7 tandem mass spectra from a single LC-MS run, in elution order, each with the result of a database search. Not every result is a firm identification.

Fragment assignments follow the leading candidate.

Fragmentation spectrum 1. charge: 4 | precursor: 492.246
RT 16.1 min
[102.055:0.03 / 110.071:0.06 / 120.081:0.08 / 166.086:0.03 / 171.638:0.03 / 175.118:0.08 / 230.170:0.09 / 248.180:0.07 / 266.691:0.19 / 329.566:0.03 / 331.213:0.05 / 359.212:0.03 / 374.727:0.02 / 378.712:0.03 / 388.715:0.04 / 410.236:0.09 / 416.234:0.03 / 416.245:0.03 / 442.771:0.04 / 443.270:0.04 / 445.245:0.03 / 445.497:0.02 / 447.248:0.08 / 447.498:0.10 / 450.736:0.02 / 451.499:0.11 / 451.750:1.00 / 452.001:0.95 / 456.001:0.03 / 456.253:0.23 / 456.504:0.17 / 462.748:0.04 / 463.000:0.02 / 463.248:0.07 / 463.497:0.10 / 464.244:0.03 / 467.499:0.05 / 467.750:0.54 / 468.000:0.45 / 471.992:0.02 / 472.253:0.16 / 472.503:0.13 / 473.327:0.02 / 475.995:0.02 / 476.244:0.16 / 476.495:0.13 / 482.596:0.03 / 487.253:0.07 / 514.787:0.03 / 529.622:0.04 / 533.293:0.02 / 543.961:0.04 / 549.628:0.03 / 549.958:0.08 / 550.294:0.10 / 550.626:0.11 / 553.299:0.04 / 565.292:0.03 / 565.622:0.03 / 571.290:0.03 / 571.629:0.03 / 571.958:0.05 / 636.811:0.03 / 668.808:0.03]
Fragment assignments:
ion	m/z
y1	175.118
y2^2	266.691
y3^2	331.213
y4^2	374.727
b1	359.212
b2	416.234
b5^2	388.715
b7-98^2	487.253
b10-98^2	668.808
precursor-98^4	467.750
precursor-64^4	476.244
immonium E	102.055
immonium F	120.081
cleaved tag	230.170
precursor-98^4 iso1	468.000
precursor-64^4 iso1	476.495
Shortlist:
1) [+229.1629]-EGFGRQS[+79.9663]M[+15.9949]SEK[+229.1629]R - 0.95

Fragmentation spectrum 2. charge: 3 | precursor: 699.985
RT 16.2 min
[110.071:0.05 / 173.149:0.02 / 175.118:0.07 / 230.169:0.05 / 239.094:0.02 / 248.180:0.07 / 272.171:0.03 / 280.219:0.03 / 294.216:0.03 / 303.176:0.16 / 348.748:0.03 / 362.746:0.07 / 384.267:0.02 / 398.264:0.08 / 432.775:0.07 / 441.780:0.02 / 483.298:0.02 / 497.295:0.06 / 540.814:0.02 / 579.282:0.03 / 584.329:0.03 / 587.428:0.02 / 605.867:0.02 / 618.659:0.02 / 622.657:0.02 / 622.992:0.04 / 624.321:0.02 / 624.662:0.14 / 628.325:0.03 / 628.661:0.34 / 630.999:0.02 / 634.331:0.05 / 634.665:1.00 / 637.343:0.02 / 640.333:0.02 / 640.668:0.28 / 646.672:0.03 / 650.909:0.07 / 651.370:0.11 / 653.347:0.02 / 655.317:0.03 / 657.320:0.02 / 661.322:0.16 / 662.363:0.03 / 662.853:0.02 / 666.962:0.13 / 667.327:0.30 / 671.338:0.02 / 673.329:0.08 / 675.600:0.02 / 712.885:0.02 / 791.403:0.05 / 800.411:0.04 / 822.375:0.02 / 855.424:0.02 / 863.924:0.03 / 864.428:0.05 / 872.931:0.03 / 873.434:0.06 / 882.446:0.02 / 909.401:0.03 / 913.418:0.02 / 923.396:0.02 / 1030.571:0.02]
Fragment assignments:
ion	m/z
y1	175.118
y2	303.176
y4	579.282
b1	587.428
b1^2	294.216
b2^2	362.746
b3^2	398.264
y7-98	822.375
y8-98	909.401
b4-98^2	432.775
b5-98^2	497.295
b6-98^2	540.814
b7-98^2	584.329
b12-98^2	913.418
precursor-98^3	667.327
immonium H	110.071
cleaved tag	230.169
Shortlist:
1) [+229.1629]-K[+229.1629]HAS[+79.9663]ESSSS[+79.9663]FEQR - 0.50
2) [+229.1629]-K[+229.1629]HAS[+79.9663]ESSS[+79.9663]SFEQR - 0.35
3) [+229.1629]-K[+229.1629]HAS[+79.9663]ESS[+79.9663]SSFEQR - 0.10
The doubt is over which residue is modified.

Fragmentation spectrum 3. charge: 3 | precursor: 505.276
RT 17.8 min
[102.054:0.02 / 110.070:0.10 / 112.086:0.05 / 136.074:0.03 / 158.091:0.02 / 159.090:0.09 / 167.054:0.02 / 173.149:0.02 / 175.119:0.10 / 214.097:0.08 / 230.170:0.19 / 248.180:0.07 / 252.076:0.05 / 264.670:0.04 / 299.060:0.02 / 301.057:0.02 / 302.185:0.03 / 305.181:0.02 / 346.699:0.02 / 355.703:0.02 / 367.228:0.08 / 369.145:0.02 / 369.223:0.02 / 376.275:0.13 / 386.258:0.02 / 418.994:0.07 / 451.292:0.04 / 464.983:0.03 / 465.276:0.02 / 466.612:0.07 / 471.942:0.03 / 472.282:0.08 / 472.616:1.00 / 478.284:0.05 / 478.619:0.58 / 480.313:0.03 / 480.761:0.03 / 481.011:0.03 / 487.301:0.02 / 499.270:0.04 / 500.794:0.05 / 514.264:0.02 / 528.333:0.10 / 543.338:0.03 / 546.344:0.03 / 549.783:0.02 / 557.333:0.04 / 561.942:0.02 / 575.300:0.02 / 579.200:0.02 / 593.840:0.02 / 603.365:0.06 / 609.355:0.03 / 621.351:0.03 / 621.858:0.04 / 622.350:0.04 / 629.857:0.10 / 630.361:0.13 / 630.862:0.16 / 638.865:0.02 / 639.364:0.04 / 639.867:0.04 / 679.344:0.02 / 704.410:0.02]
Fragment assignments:
ion	m/z
y1	175.119
y4	487.301
y6^2	451.292
b5^2	514.264
b6^2	549.783
y1-17	158.091
b5-98^2	465.276
b6-98^2	500.794
b7-98^2	557.333
precursor-98^3	472.616
precursor-18^3	499.270
immonium E	102.054
immonium R-17	112.086
cleaved tag	230.170
Shortlist:
1) [+229.1629]-S[+79.9663]ESK[+229.1629]GALQR - 0.65
2) [+229.1629]-SES[+79.9663]K[+229.1629]GALQR - 0.30
The doubt is over which residue is modified.

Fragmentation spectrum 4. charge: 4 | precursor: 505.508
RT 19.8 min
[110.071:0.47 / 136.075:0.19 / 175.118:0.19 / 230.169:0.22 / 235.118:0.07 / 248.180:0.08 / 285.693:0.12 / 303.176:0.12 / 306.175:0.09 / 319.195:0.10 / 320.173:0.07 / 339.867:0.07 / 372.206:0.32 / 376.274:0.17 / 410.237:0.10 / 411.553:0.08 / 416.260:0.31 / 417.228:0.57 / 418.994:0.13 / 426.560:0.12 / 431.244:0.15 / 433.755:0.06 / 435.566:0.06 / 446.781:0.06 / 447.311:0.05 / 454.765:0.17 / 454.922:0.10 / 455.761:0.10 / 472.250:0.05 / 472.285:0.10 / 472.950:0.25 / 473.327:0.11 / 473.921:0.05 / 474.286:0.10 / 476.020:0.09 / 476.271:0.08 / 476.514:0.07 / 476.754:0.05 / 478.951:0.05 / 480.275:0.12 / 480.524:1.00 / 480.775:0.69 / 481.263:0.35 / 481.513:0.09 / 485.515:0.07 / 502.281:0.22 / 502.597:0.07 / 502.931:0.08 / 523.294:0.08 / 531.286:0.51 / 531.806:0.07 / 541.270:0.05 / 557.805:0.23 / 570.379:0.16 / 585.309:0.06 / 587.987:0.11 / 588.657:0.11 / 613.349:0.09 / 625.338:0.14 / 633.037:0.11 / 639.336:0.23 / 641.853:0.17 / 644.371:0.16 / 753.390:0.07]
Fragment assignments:
ion	m/z
y1	175.118
y2	303.176
y3	416.260
y4	531.286
y5	644.371
b2	431.244
b3	502.281
b4	639.336
b4^2	320.173
b6^2	454.765
b7^2	523.294
y9-98^2	585.309
y10-98^2	641.853
b8-98^2	557.805
b11-98^2	753.390
a3	474.286
immonium H	110.071
immonium Y	136.075
cleaved tag	230.169
Shortlist:
1) [+229.1629]-SNAHIRHS[+79.9663]YIDLQR - 0.99

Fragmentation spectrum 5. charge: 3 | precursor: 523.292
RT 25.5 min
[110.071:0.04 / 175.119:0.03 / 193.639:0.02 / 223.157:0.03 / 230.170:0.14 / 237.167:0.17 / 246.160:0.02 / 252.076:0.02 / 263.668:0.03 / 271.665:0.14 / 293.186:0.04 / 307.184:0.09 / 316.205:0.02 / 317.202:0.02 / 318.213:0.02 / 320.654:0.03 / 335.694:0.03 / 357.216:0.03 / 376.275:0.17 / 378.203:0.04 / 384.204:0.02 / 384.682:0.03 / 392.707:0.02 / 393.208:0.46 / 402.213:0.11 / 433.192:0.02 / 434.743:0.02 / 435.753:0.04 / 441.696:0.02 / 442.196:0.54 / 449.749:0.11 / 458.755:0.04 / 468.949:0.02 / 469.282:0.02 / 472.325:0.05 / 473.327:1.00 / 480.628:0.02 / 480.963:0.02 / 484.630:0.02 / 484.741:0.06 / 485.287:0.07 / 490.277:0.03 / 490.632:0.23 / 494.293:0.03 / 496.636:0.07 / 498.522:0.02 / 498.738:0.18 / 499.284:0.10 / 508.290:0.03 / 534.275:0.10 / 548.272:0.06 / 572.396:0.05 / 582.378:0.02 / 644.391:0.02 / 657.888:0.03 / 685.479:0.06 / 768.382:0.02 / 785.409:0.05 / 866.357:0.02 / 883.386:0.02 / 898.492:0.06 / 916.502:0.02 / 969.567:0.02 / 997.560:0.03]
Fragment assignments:
ion	m/z
y1	376.275
y2	473.327
y2^2	237.167
y3	572.396
y4	685.479
b1^2	193.639
b3^2	320.654
b5^2	384.682
b6	883.386
b6^2	442.196
b7^2	498.738
b8^2	548.272
b3-98^2	271.665
b4-98^2	307.184
b5-98^2	335.694
b6-98	785.409
b6-17	866.357
b6-98^2	393.208
b6-18^2	433.192
b7-98	898.492
b7-98^2	449.749
b8-98	997.560
b8-98^2	499.284
precursor-98^3	490.632
cleaved tag	230.170
Shortlist:
1) [+229.1629]-RSS[+79.9663]AGDLVPK[+229.1629] - 0.70
2) [+229.1629]-RS[+79.9663]SAGDLVPK[+229.1629] - 0.30
The doubt is over which residue is modified.

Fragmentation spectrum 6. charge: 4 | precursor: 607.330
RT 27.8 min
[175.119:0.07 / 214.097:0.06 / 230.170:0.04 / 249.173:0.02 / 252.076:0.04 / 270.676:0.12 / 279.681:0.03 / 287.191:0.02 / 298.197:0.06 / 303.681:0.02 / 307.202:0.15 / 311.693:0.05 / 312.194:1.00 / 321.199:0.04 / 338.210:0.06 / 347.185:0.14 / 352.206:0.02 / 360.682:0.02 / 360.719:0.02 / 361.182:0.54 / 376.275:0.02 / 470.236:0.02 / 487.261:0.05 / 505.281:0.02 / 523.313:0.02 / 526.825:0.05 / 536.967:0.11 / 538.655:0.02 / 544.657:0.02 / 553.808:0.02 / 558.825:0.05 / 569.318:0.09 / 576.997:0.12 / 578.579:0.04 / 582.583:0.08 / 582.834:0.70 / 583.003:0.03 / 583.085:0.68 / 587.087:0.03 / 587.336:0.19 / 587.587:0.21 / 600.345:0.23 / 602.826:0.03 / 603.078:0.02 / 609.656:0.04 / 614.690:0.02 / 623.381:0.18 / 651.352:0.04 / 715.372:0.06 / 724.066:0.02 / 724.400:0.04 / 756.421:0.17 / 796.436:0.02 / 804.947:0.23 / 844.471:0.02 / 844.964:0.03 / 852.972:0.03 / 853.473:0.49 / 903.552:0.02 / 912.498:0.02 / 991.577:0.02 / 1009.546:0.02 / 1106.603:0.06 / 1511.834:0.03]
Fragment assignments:
ion	m/z
y1	175.119
y4	487.261
y5	600.345
y6	715.372
y9^2	651.352
y11	1511.834
y11^2	756.421
y12^2	804.947
y12^3	536.967
y13^2	853.473
y13^3	569.318
b1	287.191
b3^2	270.676
b4^2	361.182
b12^3	609.656
y4-17	470.236
y12-17^2	796.436
y13-18^2	844.471
y13-17^2	844.964
b3-17	523.313
b4-98	623.381
b4-98^2	312.194
b5-98^2	360.719
precursor-98^4	582.834
precursor-18^4	602.826
int. NK[+229.1629]D	587.336
int. PINK[+229.1629]DD	912.498
cleaved tag	230.170
precursor-98^4 iso1	583.085
precursor-18^4 iso1	603.078
Shortlist:
1) [+229.1629]-GPRT[+79.9663]PPPINK[+229.1629]DDLPSQR - 0.99

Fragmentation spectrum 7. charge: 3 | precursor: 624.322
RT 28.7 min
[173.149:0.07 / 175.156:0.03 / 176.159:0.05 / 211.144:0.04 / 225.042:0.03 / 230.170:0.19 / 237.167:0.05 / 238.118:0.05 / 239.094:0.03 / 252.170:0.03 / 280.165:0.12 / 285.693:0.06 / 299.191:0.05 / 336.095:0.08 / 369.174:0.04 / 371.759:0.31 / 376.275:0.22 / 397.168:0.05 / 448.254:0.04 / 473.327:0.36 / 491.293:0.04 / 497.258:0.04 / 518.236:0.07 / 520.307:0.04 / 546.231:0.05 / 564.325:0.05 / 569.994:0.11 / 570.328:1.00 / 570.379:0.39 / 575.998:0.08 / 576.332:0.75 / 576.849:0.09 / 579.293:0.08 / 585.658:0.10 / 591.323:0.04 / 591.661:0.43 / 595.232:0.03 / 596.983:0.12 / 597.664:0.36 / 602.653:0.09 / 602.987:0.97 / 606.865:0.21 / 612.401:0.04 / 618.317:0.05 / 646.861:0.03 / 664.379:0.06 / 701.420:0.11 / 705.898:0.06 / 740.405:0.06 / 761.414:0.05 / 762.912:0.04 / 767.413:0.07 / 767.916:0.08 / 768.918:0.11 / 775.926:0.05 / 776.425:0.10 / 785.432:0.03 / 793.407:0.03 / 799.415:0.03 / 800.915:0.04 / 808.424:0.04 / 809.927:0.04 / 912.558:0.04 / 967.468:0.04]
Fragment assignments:
ion	m/z
y1	376.275
y2	473.327
y2^2	237.167
y4^2	371.759
y8^2	606.865
y9^2	664.379
b1	397.168
y3-17	612.401
b3-64	595.232
a1	369.174
precursor-98^3	591.661
precursor-64^3	602.987
precursor-18^3	618.317
cleaved tag	230.170
Shortlist:
1) [+229.1629]-S[+79.9663]M[+15.9949]DNLNELRPK[+229.1629] - 0.99

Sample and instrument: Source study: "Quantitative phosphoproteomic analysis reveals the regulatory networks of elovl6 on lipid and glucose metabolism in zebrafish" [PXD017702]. Derived from Danio rerio. The sample: material: liver; extract: IMAC phosphopeptide enrichment; tmt mix: wild type and elovl6 knockout livers. For digestion, trypsin was used. These are HCD spectra acquired on Q Exactive Plus.